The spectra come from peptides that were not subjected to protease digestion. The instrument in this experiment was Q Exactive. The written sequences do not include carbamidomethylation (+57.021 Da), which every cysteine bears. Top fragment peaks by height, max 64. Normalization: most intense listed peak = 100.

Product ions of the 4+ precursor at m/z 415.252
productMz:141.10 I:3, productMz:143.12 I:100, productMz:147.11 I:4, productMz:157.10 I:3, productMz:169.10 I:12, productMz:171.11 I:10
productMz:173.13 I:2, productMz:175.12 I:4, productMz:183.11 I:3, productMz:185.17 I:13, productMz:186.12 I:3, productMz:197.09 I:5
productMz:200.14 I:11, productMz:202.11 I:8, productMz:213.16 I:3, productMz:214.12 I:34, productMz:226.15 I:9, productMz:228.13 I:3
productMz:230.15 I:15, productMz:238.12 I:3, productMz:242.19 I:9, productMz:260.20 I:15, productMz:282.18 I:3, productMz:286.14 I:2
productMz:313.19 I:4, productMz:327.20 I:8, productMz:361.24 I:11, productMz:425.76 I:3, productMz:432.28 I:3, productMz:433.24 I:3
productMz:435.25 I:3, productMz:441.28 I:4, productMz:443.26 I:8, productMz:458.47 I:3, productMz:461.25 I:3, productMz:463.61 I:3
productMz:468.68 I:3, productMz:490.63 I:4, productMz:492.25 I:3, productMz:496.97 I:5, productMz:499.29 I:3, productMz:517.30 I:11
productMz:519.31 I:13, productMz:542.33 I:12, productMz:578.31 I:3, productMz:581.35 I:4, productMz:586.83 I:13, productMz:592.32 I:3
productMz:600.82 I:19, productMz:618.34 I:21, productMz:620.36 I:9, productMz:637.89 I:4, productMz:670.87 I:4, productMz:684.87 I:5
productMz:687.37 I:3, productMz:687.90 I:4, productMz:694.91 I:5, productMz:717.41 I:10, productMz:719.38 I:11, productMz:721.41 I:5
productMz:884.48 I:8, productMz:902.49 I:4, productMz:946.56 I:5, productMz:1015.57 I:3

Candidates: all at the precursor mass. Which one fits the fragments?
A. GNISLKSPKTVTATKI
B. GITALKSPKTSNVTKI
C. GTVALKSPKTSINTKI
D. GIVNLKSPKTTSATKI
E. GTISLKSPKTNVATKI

Answer: D

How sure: 99%
Fragment annotation:
143.12 → a2
171.11 → b2
242.19 → a3
260.20 → y2
313.19 → KSP internal
327.20 → IVN internal
361.24 → y3
432.28 → y4
441.28 → KSPK internal
443.26 → NLKS internal
463.61 → y13^3
517.30 → y10^2
519.31 → y5
581.35 → y11^2
620.36 → y6
637.89 → y12^2
694.91 → y13^2
721.41 → y7
946.56 → y9
1015.57 → y10-18